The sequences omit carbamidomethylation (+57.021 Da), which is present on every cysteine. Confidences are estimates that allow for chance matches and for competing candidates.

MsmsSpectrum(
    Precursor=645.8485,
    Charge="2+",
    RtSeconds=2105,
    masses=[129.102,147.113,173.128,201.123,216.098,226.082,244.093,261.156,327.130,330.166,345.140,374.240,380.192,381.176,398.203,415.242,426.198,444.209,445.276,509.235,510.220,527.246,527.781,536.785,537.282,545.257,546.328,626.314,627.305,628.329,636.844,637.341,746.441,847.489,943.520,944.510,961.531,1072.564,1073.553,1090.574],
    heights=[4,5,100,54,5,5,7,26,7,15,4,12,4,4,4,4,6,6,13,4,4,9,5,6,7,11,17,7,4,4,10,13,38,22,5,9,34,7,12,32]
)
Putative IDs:
1. SLENTVTTAINK [0.99]
Chemical formula: C54H95N15O21
Calculated mass: 1289.6827 Da
Precursor error: -0.2 ppm
Intensity explained: 95%
Bond coverage: 9 of 11
Measured neutral mass: 1289.682 Da
Fragment assignments: {"y1": 147.113, "y2": 261.156, "y3": 374.240, "y4": 445.276, "y5": 546.328, "y7": 746.441, "y8": 847.489, "y9": 961.531, "y10": 1090.574, "b2": 201.123, "b3": 330.166, "b4": 444.209, "b5": 545.257, "y1-H2O": 129.102, "y8-H2O 2+": 415.242, "y9-H2O": 943.520, "y9-NH3": 944.510, "y10-H2O": 1072.564, "y10-NH3": 1073.553, "y10-H2O 2+": 536.785, "y10-NH3 2+": 537.282, "b4-H2O": 426.198, "b5-H2O": 527.246, "b6-H2O": 626.314, "b6-NH3": 627.305, "a2": 173.128, "precursor-H2O 2+": 636.844, "precursor-NH3 2+": 637.341, "int NT": 216.098, "int EN-H2O": 226.082, "int EN": 244.093, "int ENT-H2O": 327.130, "int ENT": 345.140}

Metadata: The sample: run type: standard. MS2 fragmentation method: HCD. Sample: chemically synthesised peptides.